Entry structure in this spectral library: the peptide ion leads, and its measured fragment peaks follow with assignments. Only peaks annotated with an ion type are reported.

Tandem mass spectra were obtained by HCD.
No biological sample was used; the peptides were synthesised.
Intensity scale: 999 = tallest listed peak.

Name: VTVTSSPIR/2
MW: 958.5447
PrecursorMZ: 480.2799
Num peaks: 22
158.093 39 y1-NH3
171.077 63 internal TS-H2O
173.129 699 a2
175.119 304 y1
183.113 287 b2-H2O
183.150 37 internal PI-CO
189.087 41 internal TS
201.123 374 b2
211.144 51 internal PI
282.182 89 b3-H2O
302.171 31 internal TVT
368.229 261 y3-NH3
385.255 110 y3
455.262 59 y4-NH3
472.292 128 y4
559.320 467 y5
642.358 40 y6-H2O
660.367 999 y6
741.426 53 y7-H2O
759.436 765 y7
842.471 39 y8-H2O
860.483 248 y8
Confidence: 99%